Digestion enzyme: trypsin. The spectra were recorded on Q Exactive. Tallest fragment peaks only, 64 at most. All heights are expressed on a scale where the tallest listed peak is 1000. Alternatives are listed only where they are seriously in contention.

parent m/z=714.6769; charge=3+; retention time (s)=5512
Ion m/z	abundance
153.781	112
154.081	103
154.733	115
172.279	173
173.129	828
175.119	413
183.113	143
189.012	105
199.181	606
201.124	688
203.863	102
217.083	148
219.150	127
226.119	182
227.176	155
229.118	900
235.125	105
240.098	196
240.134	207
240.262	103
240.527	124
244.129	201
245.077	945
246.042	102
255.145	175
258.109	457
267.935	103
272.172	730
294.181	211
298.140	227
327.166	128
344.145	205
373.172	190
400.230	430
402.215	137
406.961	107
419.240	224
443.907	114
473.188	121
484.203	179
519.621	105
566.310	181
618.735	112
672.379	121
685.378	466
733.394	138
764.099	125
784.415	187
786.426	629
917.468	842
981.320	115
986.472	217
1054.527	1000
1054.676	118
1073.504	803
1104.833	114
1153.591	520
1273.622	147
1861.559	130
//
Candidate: GSIDEVEQMVHMTWVQPR
Probability correct: 0.99
Not ruled out: none close
Elemental formula: C92H144N26O29S2 | Theoretical neutral mass: 2141.0034 Da | Mass error: +2.6 ppm | Explained intensity: 37% | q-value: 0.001 | Measured neutral mass: 2141.009 Da
Identified fragments: y8 1054.53, y7 917.47, y2 272.17, y6 786.43, y9 1153.59, y5 685.38, y3 400.23, y1 175.12, b3-H2O 240.13, internal DEV 344.15, b4 373.17, b5-H2O 484.20, y2-NH3 255.15, internal DEVE 473.19